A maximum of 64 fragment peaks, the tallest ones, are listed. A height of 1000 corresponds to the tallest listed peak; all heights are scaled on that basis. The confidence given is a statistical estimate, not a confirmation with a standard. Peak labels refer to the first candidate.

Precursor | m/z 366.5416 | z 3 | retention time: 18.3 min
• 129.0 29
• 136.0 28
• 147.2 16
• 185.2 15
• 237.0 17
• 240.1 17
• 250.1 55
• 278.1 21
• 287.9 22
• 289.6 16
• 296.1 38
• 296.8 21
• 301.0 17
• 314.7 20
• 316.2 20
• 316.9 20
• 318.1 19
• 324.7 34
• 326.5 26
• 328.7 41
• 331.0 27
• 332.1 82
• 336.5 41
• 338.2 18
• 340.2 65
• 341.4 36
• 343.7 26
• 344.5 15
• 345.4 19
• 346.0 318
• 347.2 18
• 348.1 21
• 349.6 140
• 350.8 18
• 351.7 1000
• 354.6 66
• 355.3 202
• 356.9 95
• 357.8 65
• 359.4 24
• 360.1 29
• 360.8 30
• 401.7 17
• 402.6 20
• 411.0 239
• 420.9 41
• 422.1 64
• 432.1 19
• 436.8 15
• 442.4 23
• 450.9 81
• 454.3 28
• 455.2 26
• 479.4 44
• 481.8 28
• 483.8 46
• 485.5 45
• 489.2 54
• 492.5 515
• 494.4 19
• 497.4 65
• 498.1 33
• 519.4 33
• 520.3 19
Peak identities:
  278.1 b2
  332.1 y2
  411.0 y6²⁺
  479.4 y3
  492.5 y7²⁺
Suggested sequence: NYKNVFK(cam)K (probable, 90%)
PTMs: carbamidomethylation on K7
Monoisotopic mass: 1096.6029 Da
Precursor mass error: +0.0 ppm
Intensity explained: 21%
Bond coverage: 4 of 7
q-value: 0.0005
Measured neutral mass: 1096.603 Da
Residues whose order the peaks leave open: K3-V5, K7-K8

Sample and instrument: Biological source: Mus musculus. For digestion, trypsin was used. For these measurements the instrument was LTQ Orbitrap Elite and fragmentation was done by CID. Fragment m/z values are accurate only to about 0.5.